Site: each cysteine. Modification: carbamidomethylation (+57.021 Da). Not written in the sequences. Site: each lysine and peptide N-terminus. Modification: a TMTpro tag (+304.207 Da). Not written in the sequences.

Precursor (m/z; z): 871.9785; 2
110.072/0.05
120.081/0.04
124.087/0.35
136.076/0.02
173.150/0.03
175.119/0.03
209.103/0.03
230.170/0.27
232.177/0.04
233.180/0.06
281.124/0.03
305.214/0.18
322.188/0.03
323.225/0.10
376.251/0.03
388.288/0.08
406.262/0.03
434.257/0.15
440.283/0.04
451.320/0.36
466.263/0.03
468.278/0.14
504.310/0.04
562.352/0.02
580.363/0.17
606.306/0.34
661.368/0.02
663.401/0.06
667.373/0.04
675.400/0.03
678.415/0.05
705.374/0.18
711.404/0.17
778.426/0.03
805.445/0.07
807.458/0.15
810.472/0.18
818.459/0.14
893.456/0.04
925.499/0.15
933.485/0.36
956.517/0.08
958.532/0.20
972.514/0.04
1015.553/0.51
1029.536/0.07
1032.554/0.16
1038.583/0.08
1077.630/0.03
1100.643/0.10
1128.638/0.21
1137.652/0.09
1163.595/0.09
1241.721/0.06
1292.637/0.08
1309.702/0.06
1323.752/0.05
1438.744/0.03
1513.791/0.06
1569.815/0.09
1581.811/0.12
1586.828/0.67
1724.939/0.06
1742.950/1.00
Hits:
  EGDVIDVMEK [99%]
Calculated monoisotopic mass: 1741.9417 Da | Explained intensity: 48% | Cleavages seen: 8 of 9 | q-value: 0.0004 | Species: Python bivittatus
Peak identities:
110.072/0.05 [unassigned]
120.081/0.04 [unassigned]
124.087/0.35 [unassigned]
136.076/0.02 [unassigned]
173.150/0.03 [unassigned]
175.119/0.03 [unassigned]
209.103/0.03 [unassigned]
230.170/0.27 [unassigned]
232.177/0.04 [unassigned]
233.180/0.06 [unassigned]
281.124/0.03 [unassigned]
305.214/0.18 [whole tag]
322.188/0.03 [unassigned]
323.225/0.10 [unassigned]
376.251/0.03 [unassigned]
388.288/0.08 [unassigned]
406.262/0.03 [a1]
434.257/0.15 [b1]
440.283/0.04 [unassigned]
451.320/0.36 [y1]
466.263/0.03 [unassigned]
468.278/0.14 [unassigned]
504.310/0.04 [unassigned]
562.352/0.02 [y2-18]
580.363/0.17 [y2]
606.306/0.34 [b3]
661.368/0.02 [unassigned]
663.401/0.06 [unassigned]
667.373/0.04 [unassigned]
675.400/0.03 [unassigned]
678.415/0.05 [unassigned]
705.374/0.18 [b4]
711.404/0.17 [y3]
778.426/0.03 [unassigned]
805.445/0.07 [unassigned]
807.458/0.15 [unassigned]
810.472/0.18 [y4]
818.459/0.14 [b5]
893.456/0.04 [unassigned]
925.499/0.15 [y5]
933.485/0.36 [b6]
956.517/0.08 [unassigned]
958.532/0.20 [unassigned]
972.514/0.04 [unassigned]
1015.553/0.51 [unassigned]
1029.536/0.07 [unassigned]
1032.554/0.16 [b7]
1038.583/0.08 [y6]
1077.630/0.03 [unassigned]
1100.643/0.10 [unassigned]
1128.638/0.21 [unassigned]
1137.652/0.09 [y7]
1163.595/0.09 [b8]
1241.721/0.06 [unassigned]
1292.637/0.08 [b9]
1309.702/0.06 [y9]
1323.752/0.05 [unassigned]
1438.744/0.03 [unassigned]
1513.791/0.06 [unassigned]
1569.815/0.09 [unassigned]
1581.811/0.12 [unassigned]
1586.828/0.67 [unassigned]
1724.939/0.06 [unassigned]
1742.950/1.00 [precursor]

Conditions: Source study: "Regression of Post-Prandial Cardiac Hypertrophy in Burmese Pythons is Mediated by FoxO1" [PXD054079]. Organism: Python bivittatus. Conditions of this sample: material: heart ventricle tissue; mixed: pooled feeding timepoints (TMT multiplex). Proteolysis: trypsin. The measurements were made on Q Exactive HF-X. Charge deconvolution was applied to those fragments whose charge was readable.